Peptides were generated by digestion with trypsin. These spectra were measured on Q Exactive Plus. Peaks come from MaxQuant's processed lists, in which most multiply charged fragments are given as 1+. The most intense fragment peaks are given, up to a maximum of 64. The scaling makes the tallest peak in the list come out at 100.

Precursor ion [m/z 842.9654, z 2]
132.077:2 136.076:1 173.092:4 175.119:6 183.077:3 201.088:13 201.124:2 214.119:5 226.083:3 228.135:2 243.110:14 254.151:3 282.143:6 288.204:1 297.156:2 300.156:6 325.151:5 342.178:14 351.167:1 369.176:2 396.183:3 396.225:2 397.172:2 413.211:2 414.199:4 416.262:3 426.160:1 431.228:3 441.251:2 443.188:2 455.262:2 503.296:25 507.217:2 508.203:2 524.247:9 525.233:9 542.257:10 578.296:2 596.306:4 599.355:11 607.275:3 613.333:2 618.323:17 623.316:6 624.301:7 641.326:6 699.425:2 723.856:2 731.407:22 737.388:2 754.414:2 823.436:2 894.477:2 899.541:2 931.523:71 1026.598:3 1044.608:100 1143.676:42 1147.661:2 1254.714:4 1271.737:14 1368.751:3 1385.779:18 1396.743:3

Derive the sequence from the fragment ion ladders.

For precursor m/z 842.9654 and charge 2+: neutral mass 1683.916 Da.

The y ladder begins at 19.018 (water plus a proton) and is read from the C-terminus:
y1 175.119: +156.101 = R
y2 288.204: +113.085 = L/I
y? 416.262: +128.058 = a gap that fits Q, or A + G (order open)
y? 503.296: +87.034 = S
y? 618.323: +115.027 = D
y? 731.407: +113.084 = L/I
y? 931.523: +200.116 = a gap that fits L/I + S, or T + V (order open)
y? 1044.608: +113.085 = L/I
y? 1143.676: +99.068 = V
y? 1271.737: +128.061 = Q
y? 1385.779: +114.042 = N
MH+ - last y ion: 299.14 = a gap that fits L/I + W (order open)

b series | from N-terminus | start H+ (1.007):
b2 201.088: +200.081 = a gap that fits A + E (order open)
b3 300.156: +99.068 = V
b4 414.199: +114.043 = N
b5 542.257: +128.058 = Q
b6 641.326: +99.069 = V
b7 754.414: +113.088 = L/I

That gives [200.081]VNQVL[200.116]LDS[128.058]LR; these steps do not settle the rest. L = Leu or Ile.

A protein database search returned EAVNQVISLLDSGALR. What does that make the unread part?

200.081 Da is EA, whose residues add up to 200.080.
200.116 Da is SL, whose residues add up to 200.116.
128.058 Da is GA, whose residues add up to 128.059.
Whole peptide: calculated 1683.916 Da, measured 1683.916.

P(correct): 0.99
Marked peaks:
173.092 a2
175.119 y1
183.077 b2-H2O
201.088 b2
201.124 int(IS)
214.119 int(VN)
228.135 int(QV)
243.110 int(NQ)
282.143 b3-H2O
288.204 y2
300.156 b3
342.178 int(VNQ)
397.172 b4-NH3
414.199 b4
416.262 y4
455.262 int(NQVI)
503.296 y5
524.247 b5-H2O
525.233 b5-NH3
542.257 b5
613.333 a6
618.323 y6
623.316 b6-H2O
624.301 b6-NH3
641.326 b6
731.407 y7
737.388 b7-NH3
754.414 b7
823.436 b8-H2O
931.523 y9
1026.598 y10-H2O
1044.608 y10
1143.676 y11
1254.714 y12-NH3
1271.737 y12
1368.751 y13-NH3
1385.779 y13